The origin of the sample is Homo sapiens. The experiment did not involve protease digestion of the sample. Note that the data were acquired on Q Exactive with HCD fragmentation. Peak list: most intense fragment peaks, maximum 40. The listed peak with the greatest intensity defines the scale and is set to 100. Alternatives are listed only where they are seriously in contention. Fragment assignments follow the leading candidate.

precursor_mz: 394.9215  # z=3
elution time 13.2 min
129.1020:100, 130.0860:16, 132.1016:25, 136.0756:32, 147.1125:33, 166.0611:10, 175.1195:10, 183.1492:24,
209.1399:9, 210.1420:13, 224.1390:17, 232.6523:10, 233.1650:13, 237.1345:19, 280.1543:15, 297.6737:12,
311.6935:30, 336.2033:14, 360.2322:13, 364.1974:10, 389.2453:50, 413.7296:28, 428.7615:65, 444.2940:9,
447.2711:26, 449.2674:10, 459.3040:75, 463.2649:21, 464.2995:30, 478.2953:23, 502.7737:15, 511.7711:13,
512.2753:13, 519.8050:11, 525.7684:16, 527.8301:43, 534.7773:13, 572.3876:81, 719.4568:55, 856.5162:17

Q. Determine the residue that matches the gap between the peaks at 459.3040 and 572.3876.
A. With a residue mass of 113.0841, leucine or isoleucine (L/I) matches the gap of 113.0836.

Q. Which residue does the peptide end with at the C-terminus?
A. Lysine (K).

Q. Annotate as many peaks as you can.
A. 147.1125 y1 +K; 459.3040 y4 +GRV; 572.3876 y5 +L; 719.4568 y6 +F; 360.2322 y6^2; 856.5162 y7 +H; 428.7615 y7^2; 478.2953 y8^2 +V; 527.8301 y9^2 +V; 464.2995 b4; 232.6523 b4^2; 129.1020 y1-H2O; 130.0860 y1-NH3; 447.2711 b4-NH3; 224.1390 b4-NH3^2; 297.6737 b5-NH3^2; 389.2453 precursor-NH3^3; 209.1399 internal-VH-CO; 237.1345 internal-VH; 336.2033 internal-VVH

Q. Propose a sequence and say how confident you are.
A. KVVHFLGRVK
Posterior probability: 0.99
Also possible: none close

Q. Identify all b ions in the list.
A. b4.